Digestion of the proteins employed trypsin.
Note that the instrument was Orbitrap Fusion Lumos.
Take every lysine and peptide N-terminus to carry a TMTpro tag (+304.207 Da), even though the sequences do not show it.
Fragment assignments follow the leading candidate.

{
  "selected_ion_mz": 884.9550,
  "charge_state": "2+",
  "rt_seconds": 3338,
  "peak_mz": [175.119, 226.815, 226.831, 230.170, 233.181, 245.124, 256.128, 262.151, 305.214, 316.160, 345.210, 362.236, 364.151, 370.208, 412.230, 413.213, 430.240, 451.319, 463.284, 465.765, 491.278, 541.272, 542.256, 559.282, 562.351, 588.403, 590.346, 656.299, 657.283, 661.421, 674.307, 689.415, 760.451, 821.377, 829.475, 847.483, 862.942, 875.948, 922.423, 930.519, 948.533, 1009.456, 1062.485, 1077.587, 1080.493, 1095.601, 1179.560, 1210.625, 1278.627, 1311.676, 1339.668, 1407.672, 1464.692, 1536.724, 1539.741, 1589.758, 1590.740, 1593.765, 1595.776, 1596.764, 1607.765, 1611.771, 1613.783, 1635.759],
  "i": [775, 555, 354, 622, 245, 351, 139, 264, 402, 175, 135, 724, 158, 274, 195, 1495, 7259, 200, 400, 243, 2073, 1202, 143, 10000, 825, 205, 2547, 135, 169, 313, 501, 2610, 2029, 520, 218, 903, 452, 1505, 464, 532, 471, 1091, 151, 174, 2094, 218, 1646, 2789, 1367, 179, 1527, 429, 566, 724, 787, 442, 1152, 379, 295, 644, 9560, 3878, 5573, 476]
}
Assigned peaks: 175.119 [y1], 262.151 [y2], 430.240 [y4], 559.282 [y5], 674.307 [y6], 821.377 [y7], 922.423 [y8], 1009.456 [y9], 1080.493 [y10], 1179.560 [y11], 1278.627 [y12], 1407.672 [y13], 362.236 [b1], 491.278 [b2], 590.346 [b3], 689.415 [b4], 760.451 [b5], 847.483 [b6], 948.533 [b7], 1095.601 [b8], 1210.625 [b9], 1339.668 [b10], 245.124 [y2-NH3], 316.160 [y3-NH3], 412.230 [y4-H2O], 413.213 [y4-NH3], 541.272 [y5-H2O], 542.256 [y5-NH3], 656.299 [y6-H2O], 657.283 [y6-NH3], 1062.485 [y10-H2O], 829.475 [b6-H2O], 930.519 [b7-H2O], 1077.587 [b8-H2O], 463.284 [a2], 562.351 [a3], 661.421 [a4], 1311.676 [a10], 875.948 [precursor-H2O 2+], 256.128 [internal-PAS], 364.151 [internal-TFD], 305.214 [cleaved tag]
Matches:
  GEVVASTFDEPASR	99%
Modified residues: only the fixed ones; Calculated mass: 1767.8964 Da; Error: -0.5 ppm; Matched intensity: 65%; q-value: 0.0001; Precursor neutral mass: 1767.895 Da; Order taken from the database: P11-A12